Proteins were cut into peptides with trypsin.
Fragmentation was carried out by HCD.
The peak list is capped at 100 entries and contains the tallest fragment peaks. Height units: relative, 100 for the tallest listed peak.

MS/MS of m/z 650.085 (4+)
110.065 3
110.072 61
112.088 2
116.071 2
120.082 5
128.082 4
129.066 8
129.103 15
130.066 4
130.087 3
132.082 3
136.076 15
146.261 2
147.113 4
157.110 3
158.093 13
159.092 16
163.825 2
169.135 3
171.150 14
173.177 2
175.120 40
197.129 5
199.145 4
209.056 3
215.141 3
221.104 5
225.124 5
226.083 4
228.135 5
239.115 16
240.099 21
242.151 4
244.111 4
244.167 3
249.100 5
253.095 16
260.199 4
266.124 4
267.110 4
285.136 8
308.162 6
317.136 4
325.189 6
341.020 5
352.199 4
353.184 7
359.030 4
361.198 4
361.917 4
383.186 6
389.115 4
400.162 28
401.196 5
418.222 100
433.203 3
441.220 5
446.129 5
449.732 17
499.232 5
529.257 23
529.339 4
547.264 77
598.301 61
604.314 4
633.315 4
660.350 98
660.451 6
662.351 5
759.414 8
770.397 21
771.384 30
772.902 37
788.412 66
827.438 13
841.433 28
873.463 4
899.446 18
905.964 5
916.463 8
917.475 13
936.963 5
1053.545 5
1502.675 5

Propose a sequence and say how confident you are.
VVFHDRRLQYTEHQQLEGWR 99%

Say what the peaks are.
110.072 = H immonium; 112.088 = R-17 immonium; 120.082 = F immonium; 136.076 = Y immonium; 157.110 = y1-18; 158.093 = y1-17; 159.092 = W immonium; 171.150 = a2; 175.120 = y1; 199.145 = b2; 239.115 = internal-EH-28; 242.151 = internal-LQ; 244.111 = internal-GW; 249.100 = internal-EH-18; 253.095 = internal-HD; 266.124 = internal-HQ; 267.110 = internal-EH; 285.136 = internal-FH; 361.198 = y2; 400.162 = internal-FHD; 401.196 = y3-17; 418.222 = y3; 449.732 = y7-18^2+; 499.232 = internal-VFHD; 529.257 = y4-18; 547.264 = y4; 598.301 = b5; 660.350 = y5; 770.397 = y6-18; 771.384 = y6-17; 772.902 = b12^2+; 788.412 = y6; 841.433 = b13^2+; 899.446 = y7-17; 916.463 = y7

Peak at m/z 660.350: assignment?
The peak at m/z 660.350 is the ion y5, which here means the last 5 residues (LEGWR), charge 1+.